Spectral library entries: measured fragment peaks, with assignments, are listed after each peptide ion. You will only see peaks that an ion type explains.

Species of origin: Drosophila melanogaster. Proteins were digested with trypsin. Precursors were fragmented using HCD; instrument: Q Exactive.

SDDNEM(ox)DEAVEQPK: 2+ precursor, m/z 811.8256
102.055 | 13 = imm. E;
129.102 | 38 = y1-H2O;
147.113 | 24 = y1;
203.066 | 22 = b2;
226.155 | 14 = y2-H2O;
227.066 | 12 = DE-H2O internal;
244.165 | 100 = y2;
245.077 | 23 = DE internal;
318.092 | 13 = b3;
354.213 | 22 = y3-H2O;
355.197 | 28 = y3-NH3;
372.224 | 16 = y3;
392.109 | 11 = EM(ox)D internal;
483.253 | 13 = y4-H2O;
501.267 | 34 = y4;
600.337 | 23 = y5;
671.372 | 28 = y6;
800.412 | 18 = y7;
915.448 | 31 = y8;
1062.472 | 14 = y9
Posterior probability: 0.99

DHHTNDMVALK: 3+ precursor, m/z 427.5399
104.053 | 14 = imm. M;
110.072 | 45 = imm. H;
129.102 | 100 = y1-H2O;
130.086 | 40 = y1-NH3;
147.113 | 51 = y1;
260.197 | 15 = y2;
331.234 | 16 = y3;
352.123 | 10 = b6-NH3++;
360.635 | 23 = b6++;
372.141 | 10 = b3-H2O;
430.302 | 17 = y4;
720.264 | 11 = b6
Posterior probability: 0.99

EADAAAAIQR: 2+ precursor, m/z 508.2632
101.071 | 9 = imm. Q;
102.055 | 21 = a1;
115.087 | 9 = AA-CO internal;
143.081 | 18 = AA internal;
159.076 | 9 = AD-CO internal;
173.092 | 59 = a2;
175.119 | 54 = y1;
183.076 | 34 = b2-H2O;
187.071 | 16 = AD internal;
201.087 | 13 = b2;
258.108 | 13 = ADA internal;
286.150 | 14 = y2-NH3;
298.103 | 51 = b3-H2O;
303.177 | 12 = y2;
316.114 | 9 = b3;
369.140 | 36 = b4-H2O;
416.262 | 21 = y3;
440.176 | 12 = b5-H2O;
487.298 | 55 = y4;
558.336 | 100 = y5;
629.373 | 71 = y6;
700.410 | 32 = y7;
815.437 | 40 = y8
Posterior probability: 0.99